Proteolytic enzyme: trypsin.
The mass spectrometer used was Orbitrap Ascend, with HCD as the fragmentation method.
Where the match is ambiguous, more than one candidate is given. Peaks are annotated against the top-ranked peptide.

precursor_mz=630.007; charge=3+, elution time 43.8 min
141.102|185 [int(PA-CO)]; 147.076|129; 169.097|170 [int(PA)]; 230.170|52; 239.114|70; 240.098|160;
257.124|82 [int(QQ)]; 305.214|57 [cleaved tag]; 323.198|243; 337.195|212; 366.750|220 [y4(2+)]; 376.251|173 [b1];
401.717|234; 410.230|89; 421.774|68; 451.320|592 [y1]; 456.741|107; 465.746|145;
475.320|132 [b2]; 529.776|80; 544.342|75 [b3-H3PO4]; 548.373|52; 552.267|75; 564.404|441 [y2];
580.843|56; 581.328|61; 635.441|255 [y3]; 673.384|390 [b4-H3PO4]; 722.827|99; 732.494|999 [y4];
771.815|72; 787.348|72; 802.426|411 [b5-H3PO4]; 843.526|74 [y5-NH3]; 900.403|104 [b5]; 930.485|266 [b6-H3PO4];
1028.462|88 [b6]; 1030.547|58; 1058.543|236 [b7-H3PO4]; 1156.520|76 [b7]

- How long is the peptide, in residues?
  It contains 11 residues.

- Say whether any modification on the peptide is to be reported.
  Yes, the peptide carries a TMTpro tag on the N-terminus, phosphorylation on S3 and a TMTpro tag on K11.

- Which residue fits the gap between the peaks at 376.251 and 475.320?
  gap=99.069; residue=valine (V); residue mass=99.068

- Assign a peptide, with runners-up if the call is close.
  #1 [+304.2071]-AVS[+79.9663]EEQQPALK[+304.2071] - 0.99

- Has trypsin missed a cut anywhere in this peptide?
  There are none.